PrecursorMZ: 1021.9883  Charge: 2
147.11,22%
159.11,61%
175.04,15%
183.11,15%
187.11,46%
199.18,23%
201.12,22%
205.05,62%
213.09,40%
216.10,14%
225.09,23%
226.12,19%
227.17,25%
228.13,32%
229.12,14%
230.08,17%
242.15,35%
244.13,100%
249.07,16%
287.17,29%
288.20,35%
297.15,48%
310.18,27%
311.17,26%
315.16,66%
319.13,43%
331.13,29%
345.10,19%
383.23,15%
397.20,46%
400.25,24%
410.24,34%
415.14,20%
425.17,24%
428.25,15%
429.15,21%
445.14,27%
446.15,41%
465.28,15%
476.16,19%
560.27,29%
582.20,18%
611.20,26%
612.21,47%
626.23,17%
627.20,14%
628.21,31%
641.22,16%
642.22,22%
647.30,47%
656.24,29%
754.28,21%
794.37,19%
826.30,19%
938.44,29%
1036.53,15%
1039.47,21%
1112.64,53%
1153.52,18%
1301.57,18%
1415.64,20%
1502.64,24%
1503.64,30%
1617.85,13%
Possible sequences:
- SVGALLSDFNTGSFSYSYK, almost certain
Theoretical neutral mass: 2041.9633 Da; Precursor mass error: -0.6 ppm; Precursor neutral mass: 2041.962 Da
Fragment assignments: 244.13 -> b3 | 315.16 -> b4 | 159.11 -> a2 | 297.15 -> b4-H2O | 647.30 -> y5 | 397.20 -> y3 | 187.11 -> b2 | 242.15 -> GAL internal | 410.24 -> b5-H2O | 228.13 -> VGA internal | 1503.64 -> y13 13C | 560.27 -> y4 | 938.44 -> y8 | 287.17 -> a4 | 310.18 -> y2 | 1502.64 -> y13 | 400.25 -> a5 | 147.11 -> y1 | 1039.47 -> y9 | 226.12 -> b3-H2O | 794.37 -> y6 | 1153.52 -> y10 | 428.25 -> b5

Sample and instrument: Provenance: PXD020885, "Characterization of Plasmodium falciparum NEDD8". The sample was obtained from Saccharomyces cerevisiae. The sample: strain: BY4741; material: anti-HA immunoprecipitate of cell lysate; genotype: rub1 deletion expressing HA-tagged P. falciparum NEDD8; treatment: anti-HA immunoprecipitation; medium: YPD; extract: in-gel tryptic digest. The protease here was trypsin. These are HCD spectra acquired on Q Exactive HF.